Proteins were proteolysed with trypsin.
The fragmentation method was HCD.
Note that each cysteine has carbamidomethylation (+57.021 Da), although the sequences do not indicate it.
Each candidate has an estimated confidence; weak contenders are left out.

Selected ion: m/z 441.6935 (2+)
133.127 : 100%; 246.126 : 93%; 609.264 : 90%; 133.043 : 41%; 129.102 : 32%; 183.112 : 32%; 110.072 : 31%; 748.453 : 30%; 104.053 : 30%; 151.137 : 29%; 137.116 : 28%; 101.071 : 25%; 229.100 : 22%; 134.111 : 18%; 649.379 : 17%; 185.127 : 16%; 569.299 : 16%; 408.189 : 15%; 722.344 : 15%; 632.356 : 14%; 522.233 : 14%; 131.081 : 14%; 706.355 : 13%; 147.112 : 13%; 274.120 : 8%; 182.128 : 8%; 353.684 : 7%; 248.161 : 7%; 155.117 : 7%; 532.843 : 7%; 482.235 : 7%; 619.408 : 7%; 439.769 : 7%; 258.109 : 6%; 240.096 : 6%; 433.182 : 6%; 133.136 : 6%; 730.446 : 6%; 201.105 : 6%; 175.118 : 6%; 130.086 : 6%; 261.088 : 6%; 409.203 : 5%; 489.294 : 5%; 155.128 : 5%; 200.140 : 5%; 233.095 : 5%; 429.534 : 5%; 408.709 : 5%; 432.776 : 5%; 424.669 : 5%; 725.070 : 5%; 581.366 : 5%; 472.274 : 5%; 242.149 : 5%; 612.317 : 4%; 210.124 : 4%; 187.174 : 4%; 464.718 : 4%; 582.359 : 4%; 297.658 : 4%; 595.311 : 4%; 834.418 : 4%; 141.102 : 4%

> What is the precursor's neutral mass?
A neutral mass of 881.372 Da follows from (m/z − 1.00728) × 2.

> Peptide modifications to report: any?
No reportable modification.

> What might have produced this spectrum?
CLSNCTK [99%]

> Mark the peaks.
y1-H2O 129.102; y1-NH3 130.086; a1 133.043; y1 147.112; a2 246.126; y2 248.161; b2 274.120; y3 408.189; p-NH3^2 433.182; y4 522.233; y5 609.264; y6 722.344